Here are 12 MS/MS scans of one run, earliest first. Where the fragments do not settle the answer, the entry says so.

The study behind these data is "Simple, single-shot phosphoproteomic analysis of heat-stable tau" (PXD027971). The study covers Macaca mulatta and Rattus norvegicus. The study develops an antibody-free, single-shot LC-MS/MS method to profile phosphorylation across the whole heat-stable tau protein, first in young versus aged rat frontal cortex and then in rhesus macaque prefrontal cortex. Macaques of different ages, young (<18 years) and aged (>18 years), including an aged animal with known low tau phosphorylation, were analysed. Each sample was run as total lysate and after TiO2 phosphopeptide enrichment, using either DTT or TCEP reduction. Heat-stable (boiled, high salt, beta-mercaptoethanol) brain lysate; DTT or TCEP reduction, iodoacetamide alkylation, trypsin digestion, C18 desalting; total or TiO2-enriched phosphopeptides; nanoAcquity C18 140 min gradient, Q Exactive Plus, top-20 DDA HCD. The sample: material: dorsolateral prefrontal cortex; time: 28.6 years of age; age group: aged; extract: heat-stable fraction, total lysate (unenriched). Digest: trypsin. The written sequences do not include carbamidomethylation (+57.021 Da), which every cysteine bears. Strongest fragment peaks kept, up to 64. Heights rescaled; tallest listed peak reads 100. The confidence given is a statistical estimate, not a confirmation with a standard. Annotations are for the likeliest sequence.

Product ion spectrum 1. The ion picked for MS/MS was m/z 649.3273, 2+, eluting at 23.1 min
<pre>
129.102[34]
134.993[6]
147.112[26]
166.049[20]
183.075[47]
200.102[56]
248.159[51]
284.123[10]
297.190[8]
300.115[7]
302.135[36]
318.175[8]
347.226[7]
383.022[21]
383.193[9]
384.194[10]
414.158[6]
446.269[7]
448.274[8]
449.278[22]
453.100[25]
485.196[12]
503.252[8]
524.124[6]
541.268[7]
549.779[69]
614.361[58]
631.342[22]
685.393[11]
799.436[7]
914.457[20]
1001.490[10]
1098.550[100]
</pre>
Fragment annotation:
147.112: y1 +K
318.175: y3 +GN
446.269: y4 +K
614.361: y6 +PA
685.393: y7 +A
799.436: y8 +N
914.457: y9 +D
1001.490: y10 +S
1098.550: y11 +P
549.779: y11(2+)
200.102: b2 +AQ
129.102: y1-18
541.268: y11-17(2+)
183.075: b2-17
297.190: int. PAK
300.115: int. PSD
414.158: int. PSDN
485.196: int. PSDNA
Best candidate: AQPSDNAPAKGNK
Chance of being right: 99%
Formula: C53H88N18O20
Calculated mass: 1296.6422 Da
Bond coverage: 9 of 12

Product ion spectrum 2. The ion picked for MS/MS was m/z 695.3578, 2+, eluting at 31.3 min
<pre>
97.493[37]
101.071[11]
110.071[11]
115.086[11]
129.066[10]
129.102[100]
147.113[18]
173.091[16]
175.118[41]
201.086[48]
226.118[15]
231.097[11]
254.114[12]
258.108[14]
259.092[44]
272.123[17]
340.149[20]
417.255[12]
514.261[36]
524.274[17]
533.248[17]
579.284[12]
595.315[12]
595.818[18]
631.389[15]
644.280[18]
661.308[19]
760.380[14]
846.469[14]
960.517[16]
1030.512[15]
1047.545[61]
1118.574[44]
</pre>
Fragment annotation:
147.113: y1 +K
417.255: y3 +NR
631.389: y5 +TL
846.469: y7 +TN
960.517: y8 +N
1047.545: y9 +S
524.274: y9(2+)
1118.574: y10 +A
595.315: y11(2+) +A
201.086: b2 +EA
272.123: b3 +A
129.102: y1-18
1030.512: y9-17
254.114: b3-18
173.091: a2
595.818: y11(2+) iso1
Best candidate: EAAASNTNTLNRK
Chance of being right: 99%
Formula: C55H96N20O22
Calculated mass: 1388.7008 Da
Bond coverage: 8 of 12

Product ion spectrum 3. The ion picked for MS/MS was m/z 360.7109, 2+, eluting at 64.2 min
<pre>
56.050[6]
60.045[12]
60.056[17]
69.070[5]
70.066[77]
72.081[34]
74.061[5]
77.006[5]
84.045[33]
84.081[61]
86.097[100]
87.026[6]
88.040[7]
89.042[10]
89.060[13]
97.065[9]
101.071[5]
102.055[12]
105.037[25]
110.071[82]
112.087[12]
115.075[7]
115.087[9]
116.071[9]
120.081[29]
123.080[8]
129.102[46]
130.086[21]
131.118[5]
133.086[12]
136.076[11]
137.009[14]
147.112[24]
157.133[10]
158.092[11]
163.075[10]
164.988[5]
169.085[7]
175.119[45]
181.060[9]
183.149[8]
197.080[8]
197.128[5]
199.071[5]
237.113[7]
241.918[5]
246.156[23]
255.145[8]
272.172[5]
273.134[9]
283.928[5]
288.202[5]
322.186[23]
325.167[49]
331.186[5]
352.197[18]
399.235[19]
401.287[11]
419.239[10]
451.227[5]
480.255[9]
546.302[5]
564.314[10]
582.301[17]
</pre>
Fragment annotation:
175.119: y1 +R
322.186: y2 +F
399.235: b5
546.302: b6 +F
158.092: y1-17
352.197: p-17(2+)
72.081: immonium V
84.081: immonium K-17
112.087: immonium R-17
120.081: immonium F
Best candidate: KGGGVFR
Chance of being right: 70%

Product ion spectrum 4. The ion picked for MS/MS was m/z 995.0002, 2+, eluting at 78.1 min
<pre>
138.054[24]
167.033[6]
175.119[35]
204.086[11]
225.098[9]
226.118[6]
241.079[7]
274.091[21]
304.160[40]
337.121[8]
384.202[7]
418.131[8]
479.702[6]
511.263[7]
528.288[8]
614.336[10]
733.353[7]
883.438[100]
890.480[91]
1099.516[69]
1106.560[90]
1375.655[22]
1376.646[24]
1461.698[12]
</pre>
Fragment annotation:
175.119: y1 +R
528.288: y5
890.480: y9
1106.560: y11 +SE
1375.655: y14 +PGD
614.336: b5
883.438: b8 +PGD
1099.516: b10 +SE
1461.698: b14
511.263: y5-17
226.118: int. APG
1376.646: y14 iso1
Best candidate: VNPFRPGDSEPPPAPGAQR
Chance of being right: 90%
Formula: C87H133N27O27
Calculated mass: 1987.9864 Da
Bond coverage: 5 of 18

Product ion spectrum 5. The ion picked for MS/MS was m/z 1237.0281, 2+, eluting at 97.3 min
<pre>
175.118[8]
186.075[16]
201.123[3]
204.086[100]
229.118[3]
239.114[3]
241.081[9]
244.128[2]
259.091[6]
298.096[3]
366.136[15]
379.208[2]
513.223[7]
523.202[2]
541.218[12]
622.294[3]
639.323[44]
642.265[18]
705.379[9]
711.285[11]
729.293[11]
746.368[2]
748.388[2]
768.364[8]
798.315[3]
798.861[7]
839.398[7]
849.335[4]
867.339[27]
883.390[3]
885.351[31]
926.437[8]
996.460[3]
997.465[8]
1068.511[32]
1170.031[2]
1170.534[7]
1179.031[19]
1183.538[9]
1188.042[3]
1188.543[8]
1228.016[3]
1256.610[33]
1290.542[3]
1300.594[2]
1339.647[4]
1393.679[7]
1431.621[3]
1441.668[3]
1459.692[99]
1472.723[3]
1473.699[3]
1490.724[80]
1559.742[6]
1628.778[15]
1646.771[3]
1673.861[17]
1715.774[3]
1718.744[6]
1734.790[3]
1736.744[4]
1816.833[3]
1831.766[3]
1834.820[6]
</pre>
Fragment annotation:
175.118: y1 +R
379.208: y3 +GF
639.323: y5 +PY
768.364: y6 +E
839.398: y7 +A
926.437: y8 +S
997.465: y9 +A
1068.511: y10 +A
1183.538: y11 +D
1393.679: y13 +PI
1490.724: y14 +P
1831.766: y17 +SSS[+79.9663]
244.128: b3 +TAA
541.218: b5 +CH
642.265: b6 +T
729.293: b7 +S
622.294: y5-17
1472.723: y14-18
1473.699: y14-17
1559.742: y15-98
1646.771: y16-98
523.202: b5-18
711.285: b7-18
798.315: b8-18
885.351: b9-98
1736.744: b18-98
513.223: a5
1188.042: p-98(2+)
1228.016: p-18(2+)
201.123: int. ID-28
229.118: int. ID
239.114: int. HT
298.096: int. CH
Best candidate: TAACHTSSS[+79.9663]PPIDAASAEPYGFR
Chance of being right: 95%
Formula: C102H154N29O39PS
Calculated mass: 2472.0417 Da
Bond coverage: 15 of 22

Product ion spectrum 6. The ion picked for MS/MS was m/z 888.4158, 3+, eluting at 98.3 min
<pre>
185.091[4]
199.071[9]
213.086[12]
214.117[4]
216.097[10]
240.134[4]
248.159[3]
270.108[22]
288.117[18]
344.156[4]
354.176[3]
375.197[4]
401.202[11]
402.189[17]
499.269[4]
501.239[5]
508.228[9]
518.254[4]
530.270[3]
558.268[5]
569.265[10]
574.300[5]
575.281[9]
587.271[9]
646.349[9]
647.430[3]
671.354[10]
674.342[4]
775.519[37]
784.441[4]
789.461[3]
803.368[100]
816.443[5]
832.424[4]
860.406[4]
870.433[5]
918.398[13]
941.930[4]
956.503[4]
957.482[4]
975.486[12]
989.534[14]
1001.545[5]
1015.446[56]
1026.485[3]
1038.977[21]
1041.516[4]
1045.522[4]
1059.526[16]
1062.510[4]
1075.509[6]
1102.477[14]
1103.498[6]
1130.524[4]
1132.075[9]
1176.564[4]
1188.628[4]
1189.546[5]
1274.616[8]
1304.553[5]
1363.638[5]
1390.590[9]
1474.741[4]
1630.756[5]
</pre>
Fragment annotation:
375.197: y3 +AER
575.281: y5 +AE
803.368: y7 +PM
402.189: y7(2+)
918.398: y8 +D
1015.446: y9 +P
508.228: y9(2+)
1102.477: y10 +S
1390.590: y13 +SNS
941.930: y17(2+)
1038.977: y19(2+) +PP
587.271: b6
1474.741: b14
569.265: b6-18
1630.756: b16-18
185.091: int. SP
213.086: int. PD
216.097: int. SQ
344.156: int. SQQ
574.300: int. PPHIE
Best candidate: TASQQAPPHIELSNSSPDPMAEAER
Chance of being right: 90%
Formula: C110H175N33O42S
Calculated mass: 2662.2293 Da
Bond coverage: 10 of 24

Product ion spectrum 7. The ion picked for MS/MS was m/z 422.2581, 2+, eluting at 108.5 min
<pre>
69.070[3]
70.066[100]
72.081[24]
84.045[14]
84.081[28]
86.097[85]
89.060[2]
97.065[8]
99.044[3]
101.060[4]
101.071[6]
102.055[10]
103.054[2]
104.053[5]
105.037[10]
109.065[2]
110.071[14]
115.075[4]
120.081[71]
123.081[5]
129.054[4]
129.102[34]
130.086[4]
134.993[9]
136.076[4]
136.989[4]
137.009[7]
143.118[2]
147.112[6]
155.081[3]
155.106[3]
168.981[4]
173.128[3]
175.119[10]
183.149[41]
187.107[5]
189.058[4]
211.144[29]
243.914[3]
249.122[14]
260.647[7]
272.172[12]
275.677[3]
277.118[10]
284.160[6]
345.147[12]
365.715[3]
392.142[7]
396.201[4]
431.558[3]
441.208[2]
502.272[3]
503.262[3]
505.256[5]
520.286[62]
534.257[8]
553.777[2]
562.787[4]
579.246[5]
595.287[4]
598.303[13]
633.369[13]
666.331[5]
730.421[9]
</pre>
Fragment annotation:
175.119: y1 +R
520.286: y4 +PTF
260.647: y4(2+)
633.369: y5 +L
730.421: y6 +P
365.715: y6(2+)
211.144: b2 +LP
502.272: y4-18
503.262: y4-17
183.149: a2
249.122: int. TF
70.066: immonium P
86.097: immonium L/I
120.081: immonium F
Best candidate: LPLPTFR
Chance of being right: 85%
Formula: C41H66N10O9
Calculated mass: 842.5014 Da
Bond coverage: 4 of 6

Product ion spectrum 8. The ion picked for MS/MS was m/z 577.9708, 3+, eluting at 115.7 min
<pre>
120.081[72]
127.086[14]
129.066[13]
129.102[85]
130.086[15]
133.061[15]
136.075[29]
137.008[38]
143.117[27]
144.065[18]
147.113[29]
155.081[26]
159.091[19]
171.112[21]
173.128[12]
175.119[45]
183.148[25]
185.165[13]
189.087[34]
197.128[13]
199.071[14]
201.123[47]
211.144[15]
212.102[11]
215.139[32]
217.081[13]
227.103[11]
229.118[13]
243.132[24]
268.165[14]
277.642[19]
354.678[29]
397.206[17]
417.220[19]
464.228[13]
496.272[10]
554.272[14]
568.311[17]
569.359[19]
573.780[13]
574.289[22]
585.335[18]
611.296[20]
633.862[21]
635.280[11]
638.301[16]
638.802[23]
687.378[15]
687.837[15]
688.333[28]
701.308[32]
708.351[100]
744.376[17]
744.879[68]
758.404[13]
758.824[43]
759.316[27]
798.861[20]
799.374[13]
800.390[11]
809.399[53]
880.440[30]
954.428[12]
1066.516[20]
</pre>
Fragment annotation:
175.119: y1 +R
417.220: y4 +GGQ
554.272: y5 +H
277.642: y5(2+)
611.296: y6 +G
708.351: y7 +P
354.678: y7(2+)
809.399: y8 +T
880.440: y9 +A
1066.516: y10 +W
171.112: b2 +LG
268.165: b3 +P
574.289: y11-18(2+)
143.117: a2
212.102: int. GPG
397.206: int. PGLE
496.272: int. PGLEV
159.091: immonium W
Best candidate: LGPGLEVWATPGHGGQR
Chance of being right: 99%
Formula: C77H118N24O22
Calculated mass: 1730.8853 Da
Bond coverage: 10 of 16

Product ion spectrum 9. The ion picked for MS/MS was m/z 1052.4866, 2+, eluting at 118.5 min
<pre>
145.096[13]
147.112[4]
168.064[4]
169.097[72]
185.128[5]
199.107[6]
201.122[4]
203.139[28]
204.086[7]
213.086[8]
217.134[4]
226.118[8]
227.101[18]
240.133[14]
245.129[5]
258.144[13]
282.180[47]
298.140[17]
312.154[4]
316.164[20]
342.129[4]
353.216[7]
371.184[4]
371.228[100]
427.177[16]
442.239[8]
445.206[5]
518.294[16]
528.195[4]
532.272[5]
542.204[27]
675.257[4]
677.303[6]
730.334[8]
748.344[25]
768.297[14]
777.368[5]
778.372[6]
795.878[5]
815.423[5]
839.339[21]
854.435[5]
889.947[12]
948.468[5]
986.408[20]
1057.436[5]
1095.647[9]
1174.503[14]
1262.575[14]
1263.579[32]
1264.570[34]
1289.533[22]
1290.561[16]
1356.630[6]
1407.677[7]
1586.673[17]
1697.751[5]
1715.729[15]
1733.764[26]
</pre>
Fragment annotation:
203.139: y2 +LA
371.228: y4 +PA
518.294: y5 +F
815.423: y8 +PEA
1356.630: y13
677.303: b7
748.344: b8 +A
1174.503: b12
1289.533: b13 +D
1586.673: b16 +PEA
1733.764: b17 +F
185.128: y2-18
353.216: y4-18
730.334: b8-18
1715.729: b17-18
282.180: int. PAL
298.140: int. PEA
312.154: int. PDV
316.164: int. AFP
342.129: int. DPE
427.177: int. PDVD
445.206: int. PEAF
542.204: int. PDVDD
Best candidate: TDKSSASAPDVDDPEAFPALA
Chance of being right: 90%
Formula: C90H138N22O36
Calculated mass: 2102.9644 Da
Bond coverage: 7 of 20

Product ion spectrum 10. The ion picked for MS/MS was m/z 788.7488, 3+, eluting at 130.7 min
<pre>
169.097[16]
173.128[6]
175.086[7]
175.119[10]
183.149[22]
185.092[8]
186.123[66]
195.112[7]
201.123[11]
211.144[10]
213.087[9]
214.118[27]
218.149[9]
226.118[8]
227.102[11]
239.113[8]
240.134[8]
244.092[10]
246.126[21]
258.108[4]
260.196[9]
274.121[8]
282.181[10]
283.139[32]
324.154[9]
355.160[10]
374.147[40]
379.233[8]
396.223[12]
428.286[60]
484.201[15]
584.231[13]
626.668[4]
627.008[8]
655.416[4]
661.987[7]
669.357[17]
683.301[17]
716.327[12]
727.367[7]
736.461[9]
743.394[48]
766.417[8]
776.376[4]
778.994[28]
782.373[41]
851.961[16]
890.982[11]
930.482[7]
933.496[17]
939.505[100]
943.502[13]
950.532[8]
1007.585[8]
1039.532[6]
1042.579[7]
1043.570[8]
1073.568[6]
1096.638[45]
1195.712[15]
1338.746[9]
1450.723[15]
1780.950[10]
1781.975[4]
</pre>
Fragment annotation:
260.196: y2 +LK
428.286: y4 +PA
655.416: y6 +QV
1096.638: y10
1195.712: y11 +V
1780.950: y16
890.982: y16(2+)
939.505: y17(2+) +P
214.118: b2 +NV
374.147: b3 +C
186.123: a2
282.181: int. PAL
324.154: int. PPE
396.223: int. QVPA
669.357: int. PTKDQV
Best candidate: NVCLPPEMEVVPTKDQVPALK
Chance of being right: 90%
Formula: C104H174N26O32S2
Calculated mass: 2363.2229 Da
Bond coverage: 9 of 20

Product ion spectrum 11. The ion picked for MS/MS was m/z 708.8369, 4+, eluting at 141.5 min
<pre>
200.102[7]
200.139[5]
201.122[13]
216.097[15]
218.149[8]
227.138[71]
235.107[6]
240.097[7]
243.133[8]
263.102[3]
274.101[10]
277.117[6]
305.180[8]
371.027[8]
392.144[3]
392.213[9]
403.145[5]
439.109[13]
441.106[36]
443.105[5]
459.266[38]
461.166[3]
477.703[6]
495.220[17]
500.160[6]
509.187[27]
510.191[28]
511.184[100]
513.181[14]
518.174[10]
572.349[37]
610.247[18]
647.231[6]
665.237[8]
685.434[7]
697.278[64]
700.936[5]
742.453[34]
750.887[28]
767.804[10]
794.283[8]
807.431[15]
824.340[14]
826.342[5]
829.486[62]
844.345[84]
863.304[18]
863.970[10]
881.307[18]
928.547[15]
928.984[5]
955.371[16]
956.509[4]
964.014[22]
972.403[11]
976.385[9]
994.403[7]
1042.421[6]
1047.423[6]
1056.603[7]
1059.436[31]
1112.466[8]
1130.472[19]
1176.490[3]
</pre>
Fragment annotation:
459.266: y4
572.349: y5 +I
685.434: y6 +I
742.453: y7 +G
829.486: y8 +S
928.547: y9 +V
1056.603: y10 +Q
201.122: b2 +VT
1176.490: b10
767.804: b13(2+) +DEN
824.340: b14(2+) +L
Best candidate: VTNDARENEM[+15.9949]DENLEQVSGIIGNLR
Chance of being right: 90%
Formula: C114H190N36O46S
Calculated mass: 2831.3356 Da
Bond coverage: 11 of 24

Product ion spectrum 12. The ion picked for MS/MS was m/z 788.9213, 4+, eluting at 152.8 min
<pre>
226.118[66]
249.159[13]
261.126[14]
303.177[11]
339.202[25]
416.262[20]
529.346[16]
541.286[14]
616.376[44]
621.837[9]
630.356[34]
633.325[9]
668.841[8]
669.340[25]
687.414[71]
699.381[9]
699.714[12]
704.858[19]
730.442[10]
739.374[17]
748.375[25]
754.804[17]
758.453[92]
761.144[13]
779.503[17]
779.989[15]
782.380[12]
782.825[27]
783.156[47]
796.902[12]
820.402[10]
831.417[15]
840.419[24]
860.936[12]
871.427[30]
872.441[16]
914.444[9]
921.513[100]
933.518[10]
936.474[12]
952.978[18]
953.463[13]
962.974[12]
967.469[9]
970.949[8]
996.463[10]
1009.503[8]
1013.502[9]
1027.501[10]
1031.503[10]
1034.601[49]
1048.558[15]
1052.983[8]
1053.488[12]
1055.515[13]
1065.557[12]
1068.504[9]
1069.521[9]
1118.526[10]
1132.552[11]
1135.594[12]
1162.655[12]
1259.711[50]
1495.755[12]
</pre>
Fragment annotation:
303.177: y2 +QR
416.262: y3 +L
529.346: y4 +L
616.376: y5 +S
687.414: y6 +A
758.453: y7 +A
921.513: y8 +Y
1034.601: y9 +L
1162.655: y10 +Q
1259.711: y11 +P
630.356: y11(2+)
933.518: y18-18(2+)
339.202: int. PQL
Best candidate: TLPSPPPEEAHLPLAGQASPQLYAASLLQR
Chance of being right: 90%
Formula: C142H226N38O43
Calculated mass: 3151.6666 Da
Bond coverage: 10 of 29